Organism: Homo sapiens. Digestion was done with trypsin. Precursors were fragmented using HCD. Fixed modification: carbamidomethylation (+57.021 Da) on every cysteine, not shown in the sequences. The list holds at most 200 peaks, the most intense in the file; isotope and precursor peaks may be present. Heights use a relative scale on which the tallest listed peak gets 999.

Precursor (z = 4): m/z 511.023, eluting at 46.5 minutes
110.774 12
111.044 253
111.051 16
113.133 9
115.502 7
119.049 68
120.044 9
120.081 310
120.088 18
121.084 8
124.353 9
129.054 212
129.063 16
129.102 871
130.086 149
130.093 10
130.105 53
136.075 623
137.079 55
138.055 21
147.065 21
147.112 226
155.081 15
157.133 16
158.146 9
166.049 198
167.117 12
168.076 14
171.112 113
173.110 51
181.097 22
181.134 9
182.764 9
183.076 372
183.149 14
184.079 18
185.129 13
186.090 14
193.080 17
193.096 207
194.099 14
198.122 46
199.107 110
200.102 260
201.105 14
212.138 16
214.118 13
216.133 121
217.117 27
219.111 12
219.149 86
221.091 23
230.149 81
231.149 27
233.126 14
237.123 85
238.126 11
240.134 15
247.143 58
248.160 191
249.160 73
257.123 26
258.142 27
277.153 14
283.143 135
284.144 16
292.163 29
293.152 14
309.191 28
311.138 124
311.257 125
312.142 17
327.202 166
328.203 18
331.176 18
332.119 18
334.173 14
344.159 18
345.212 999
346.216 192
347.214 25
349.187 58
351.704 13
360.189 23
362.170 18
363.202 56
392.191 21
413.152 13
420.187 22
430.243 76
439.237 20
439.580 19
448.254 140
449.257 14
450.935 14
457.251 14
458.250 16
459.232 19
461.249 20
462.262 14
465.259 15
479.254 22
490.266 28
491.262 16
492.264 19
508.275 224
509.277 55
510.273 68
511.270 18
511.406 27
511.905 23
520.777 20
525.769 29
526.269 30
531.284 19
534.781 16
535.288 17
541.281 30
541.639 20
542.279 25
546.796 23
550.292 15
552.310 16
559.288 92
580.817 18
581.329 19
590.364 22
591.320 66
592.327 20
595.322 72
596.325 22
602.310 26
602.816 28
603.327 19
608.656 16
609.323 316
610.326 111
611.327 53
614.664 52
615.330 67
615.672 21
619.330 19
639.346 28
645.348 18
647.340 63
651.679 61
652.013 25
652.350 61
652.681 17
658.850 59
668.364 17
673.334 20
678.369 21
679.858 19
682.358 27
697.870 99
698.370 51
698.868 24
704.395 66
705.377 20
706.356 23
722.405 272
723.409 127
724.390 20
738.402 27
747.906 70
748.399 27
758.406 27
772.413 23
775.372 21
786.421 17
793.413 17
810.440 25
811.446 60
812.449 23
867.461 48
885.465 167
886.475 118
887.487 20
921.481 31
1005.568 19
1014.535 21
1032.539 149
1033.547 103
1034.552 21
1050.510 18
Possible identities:
1. AQGYKVFSKFYLTYPTK, very high, 99%
Mods: none
Explained intensity: 72%
Cleavages seen: 13 of 16
Protein match: BTB/POZ domain-containing protein KCTD14 (KCTD14, Q9BQ13)
Residues: 223-239
Species: Homo sapiens
Neutral mass: 2040.063 Da
Ion assignments: 120.081 [imm(F)], 121.084 [imm(F) isotope], 129.102 [y1-H2O], 130.086 [y1-NH3], 130.105 [y1-H2O isotope], 136.075 [imm(Y)], 137.079 [imm(Y) isotope], 147.112 [y1], 171.112 [int. PT-CO], 173.110 [y3++], 181.097 [int. PT-H2O], 183.076 [b2-NH3], 184.079 [b2-NH3 isotope], 193.096 [int. GY-CO], 194.099 [int. GY-CO isotope], 198.122 [int. SK-H2O], 199.107 [int. PT], 200.102 [b2], 201.105 [b2 isotope], 216.133 [int. SK], 219.149 [int. VF-CO], 221.091 [int. GY], 230.149 [y2-H2O], 247.143 [int. VF], 248.160 [y2], 249.160 [int. YL-CO], 257.123 [b3], 277.153 [int. YL], 283.143 [int. FY-CO], 284.144 [int. FY-CO isotope], 292.163 [int. YK], 311.138 [int. FY], 312.142 [int. FY isotope], 327.202 [y3-H2O], 328.203 [y3-H2O isotope], 334.173 [int. VFS], 344.159 [int. TYP-H2O], 345.212 [y3], 346.216 [y3 isotope], 349.187 [int. GYK], 362.170 [int. TYP], 363.202 [int. FSK], 392.191 [a4], 420.187 [b4], 448.254 [int. GYKV], 449.257 [int. GYKV isotope], 461.249 [y15++++], 490.266 [y4-H2O], 508.275 [y4], 509.277 [y4 isotope], 510.273 [int. FSKF], 580.817 [y9++], 609.323 [y5], 610.326 [y5 isotope], 611.327 [y5 2nd isotope], 614.664 [y15+++], 615.330 [y10-H2O++], 697.870 [y11++], 698.370 [y11++ isotope], 698.868 [y11++ 2nd isotope], 704.395 [y6-H2O], 705.377 [y6-NH3], 722.405 [y6], 723.409 [y6 isotope], 738.402 [y12-H2O++], 758.406 [b13-H2O++], 811.446 [y13++], 867.461 [y7-H2O], 885.465 [y7], 886.475 [y7 isotope], 887.487 [y7 2nd isotope], 1014.535 [y8-H2O], 1032.539 [y8], 1033.547 [y8 isotope], 1034.552 [y8 2nd isotope]